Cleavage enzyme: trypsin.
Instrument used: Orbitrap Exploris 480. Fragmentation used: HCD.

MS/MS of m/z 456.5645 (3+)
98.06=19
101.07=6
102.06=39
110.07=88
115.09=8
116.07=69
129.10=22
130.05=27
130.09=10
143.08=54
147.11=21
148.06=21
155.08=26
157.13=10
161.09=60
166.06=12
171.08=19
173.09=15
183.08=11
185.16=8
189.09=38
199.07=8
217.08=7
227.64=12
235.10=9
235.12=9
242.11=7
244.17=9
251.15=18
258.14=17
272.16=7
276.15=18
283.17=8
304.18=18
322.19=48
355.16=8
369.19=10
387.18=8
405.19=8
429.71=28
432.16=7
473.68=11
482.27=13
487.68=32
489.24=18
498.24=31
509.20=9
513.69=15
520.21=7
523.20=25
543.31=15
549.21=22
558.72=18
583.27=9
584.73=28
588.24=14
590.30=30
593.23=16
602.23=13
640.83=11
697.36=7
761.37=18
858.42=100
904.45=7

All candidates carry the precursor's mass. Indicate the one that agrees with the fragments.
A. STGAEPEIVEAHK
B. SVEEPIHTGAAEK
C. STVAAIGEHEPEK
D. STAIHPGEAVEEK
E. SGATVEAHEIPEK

D - STAIHPGEAVEEK. The number of matched b and y ions is 4 for A, 3 for B, 7 for C, 10 for D and 4 for E.

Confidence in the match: 0.99
Fragment matches: 102.06 E immonium, 110.07 H immonium, 129.10 y1-H2O, 130.09 y1-NH3, 147.11 y1, 155.08 int PG, 161.09 a2, 171.08 b2-H2O, 173.09 int TA, 189.09 b2, 235.12 int HP, 242.11 b3-H2O, 251.15 int IH, 258.14 y2-H2O, 276.15 y2, 322.19 int AIH, 355.16 int PGEA, 387.18 y3-H2O, 405.19 y3, 429.71 y8²⁺, 489.24 y9-H2O²⁺, 498.24 y9²⁺, 583.27 int PGEAVE, 590.30 y11²⁺, 640.83 y12²⁺, 761.37 y7, 858.42 y8